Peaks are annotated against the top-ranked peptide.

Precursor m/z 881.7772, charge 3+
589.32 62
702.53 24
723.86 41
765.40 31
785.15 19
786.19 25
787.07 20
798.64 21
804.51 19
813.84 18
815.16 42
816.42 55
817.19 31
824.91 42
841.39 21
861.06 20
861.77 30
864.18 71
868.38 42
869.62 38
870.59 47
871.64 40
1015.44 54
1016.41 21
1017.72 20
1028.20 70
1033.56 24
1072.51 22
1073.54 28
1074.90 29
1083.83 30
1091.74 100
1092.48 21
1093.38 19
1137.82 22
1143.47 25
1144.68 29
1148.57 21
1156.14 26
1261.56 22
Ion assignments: 589.32 is y5 | 702.53 is y6 +I | 816.42 is y7 +N | 1015.44 is y9 +QA | 1091.74 is y19++ | 1072.51 is b9 | 765.40 is b13++ | 815.16 is b14++ +V | 1028.20 is b18++ | 1016.41 is y9 iso1
Interpretation: AVYQPDLVWSLEQVQANINDANR - 90%
Modified residues: none | Chemical formula: C116H179N33O38 | Monoisotopic mass: 2642.3089 Da | Matched intensity: 36% | Cleavages seen: 7 of 22 | Source protein: Sulfurtransferase (KP509_14G038900, A0A8T2T8R1) | Residues: 264-286 | Taxon: Ceratopteris richardii | Neutral mass: 2642.310 Da | Order taken from the database: A1-Q4, P5-W9, S10-Q13, Q15-A16, N19-R23

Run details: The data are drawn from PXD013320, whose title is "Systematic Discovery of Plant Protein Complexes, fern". Biological source: Ceratopteris richardii. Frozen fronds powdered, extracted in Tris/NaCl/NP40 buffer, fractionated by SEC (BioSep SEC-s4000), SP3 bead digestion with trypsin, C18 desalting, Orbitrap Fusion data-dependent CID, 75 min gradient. Experimental condition: run type: fraction series; material: frond extract; extract: native extract, size exclusion chromatography. Proteins were digested with trypsin. For these measurements the instrument was Orbitrap Fusion. Fragment masses are of low resolution, good to about 0.5 m/z.